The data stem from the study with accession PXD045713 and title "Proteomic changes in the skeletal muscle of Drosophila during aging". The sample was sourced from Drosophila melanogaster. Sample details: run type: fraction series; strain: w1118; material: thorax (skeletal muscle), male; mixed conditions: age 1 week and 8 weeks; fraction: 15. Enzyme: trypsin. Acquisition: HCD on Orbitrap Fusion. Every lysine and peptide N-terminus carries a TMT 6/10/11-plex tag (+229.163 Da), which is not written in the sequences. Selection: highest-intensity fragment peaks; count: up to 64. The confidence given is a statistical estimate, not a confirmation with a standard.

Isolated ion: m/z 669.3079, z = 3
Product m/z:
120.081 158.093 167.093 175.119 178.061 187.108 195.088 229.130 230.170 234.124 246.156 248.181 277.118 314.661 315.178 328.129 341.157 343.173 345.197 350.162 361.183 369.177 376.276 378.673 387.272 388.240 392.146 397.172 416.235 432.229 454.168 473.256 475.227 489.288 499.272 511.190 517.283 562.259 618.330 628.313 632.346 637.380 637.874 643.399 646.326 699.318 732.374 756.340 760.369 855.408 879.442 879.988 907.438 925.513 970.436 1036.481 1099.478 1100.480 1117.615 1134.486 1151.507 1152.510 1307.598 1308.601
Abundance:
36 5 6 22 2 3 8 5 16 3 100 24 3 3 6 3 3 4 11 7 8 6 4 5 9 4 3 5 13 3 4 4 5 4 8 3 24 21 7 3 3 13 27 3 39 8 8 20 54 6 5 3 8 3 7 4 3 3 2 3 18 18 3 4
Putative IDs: {"DATENFEDVGHSNDAR": 0.99}
Explained intensity: 81%; Bonds covered: 15 of 15; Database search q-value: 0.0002
Ions assigned: 120.08 (F immonium); 158.09 (y1-NH3); 167.09 (GH-CO internal); 175.12 (y1); 195.09 (GH internal); 229.13 (y2-NH3); 230.17 (tag ion); 246.16 (y2); 277.12 (FE internal); 341.16 (y6-H2O²⁺); 343.17 (y3-H2O); 345.20 (b1); 350.16 (y6²⁺); 361.18 (y3); 378.67 (y7²⁺); 388.24 (a2); 392.15 (FED internal); 416.24 (b2); 454.17 (HSND internal); 475.23 (y4); 489.29 (a3); 499.27 (b3-H2O); 517.28 (b3); 562.26 (y5); 618.33 (a4); 628.31 (b4-H2O); 646.33 (b4); 699.32 (y6); 732.37 (a5); 756.34 (y7); 760.37 (b5); 855.41 (y8); 879.44 (a6); 907.44 (b6); 970.44 (y9); 1036.48 (b7); 1099.48 (y10); 1100.48 (y10+i); 1134.49 (b8-NH3); 1151.51 (b8); 1152.51 (b8+i); 1307.60 (b10); 1308.60 (b10+i)